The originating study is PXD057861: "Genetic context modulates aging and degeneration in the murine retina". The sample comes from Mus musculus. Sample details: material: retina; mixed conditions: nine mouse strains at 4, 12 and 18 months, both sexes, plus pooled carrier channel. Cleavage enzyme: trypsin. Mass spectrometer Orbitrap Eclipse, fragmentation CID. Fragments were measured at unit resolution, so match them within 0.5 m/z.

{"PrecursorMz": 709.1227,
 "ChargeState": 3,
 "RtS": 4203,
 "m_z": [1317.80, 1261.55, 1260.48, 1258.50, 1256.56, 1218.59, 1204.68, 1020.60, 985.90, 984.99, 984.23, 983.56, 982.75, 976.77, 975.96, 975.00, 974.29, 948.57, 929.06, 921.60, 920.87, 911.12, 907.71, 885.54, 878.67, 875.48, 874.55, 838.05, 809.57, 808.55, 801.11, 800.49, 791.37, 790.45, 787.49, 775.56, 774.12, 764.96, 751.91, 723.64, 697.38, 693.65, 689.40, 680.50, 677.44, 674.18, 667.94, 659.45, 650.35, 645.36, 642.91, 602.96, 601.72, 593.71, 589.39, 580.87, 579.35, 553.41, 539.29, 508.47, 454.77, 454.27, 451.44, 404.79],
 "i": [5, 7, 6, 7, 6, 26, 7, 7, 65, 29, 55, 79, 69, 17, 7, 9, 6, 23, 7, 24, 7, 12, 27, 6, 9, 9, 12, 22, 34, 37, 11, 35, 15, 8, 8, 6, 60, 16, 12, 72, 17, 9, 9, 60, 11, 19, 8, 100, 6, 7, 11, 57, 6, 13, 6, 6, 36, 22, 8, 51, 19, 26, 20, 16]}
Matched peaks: 451.44 = y_1 +K(+304.21); 508.47 = y_2 +G; 579.35 = y_3 +A; 680.50 = y_4 +T; 808.55 = y_5 +Q; 921.60 = y_6 +L; 1020.60 = y_7 +V; 907.71 = b_3 +(+304.21)-AK(+304.21)V; 454.27 = b_3++; 553.41 = b_5++ +PT; 1204.68 = b_6 +V; 602.96 = b_6++; 723.64 = b_8++ +LQ; 774.12 = b_9++ +T; 838.05 = b_11++ +AG; 976.77 = a_4; 404.79 = b_2++ or y_5++; 659.45 = y_10++ or b_7++; 790.45 = y_5-H2O or b_2-H2O
Peptide: (+304.21)-AK(+304.21)VPTVLQTAGK(+304.21) (confident, 99%)
Mods: a TMTpro tag on the N-terminus, a TMTpro tag on K2 and a TMTpro tag on K12
Theoretical neutral mass: 2124.3452 Da
Matched intensity: 47%
Bonds covered: 8 of 11
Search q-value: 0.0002
Protein: Retinol-binding protein 3 (Rbp3, P49194)
Residues: 933-944
Organism: Mus musculus
Observed mass: 2124.346 Da
Order not fixed by the main ion series: A1-V3, P4-T5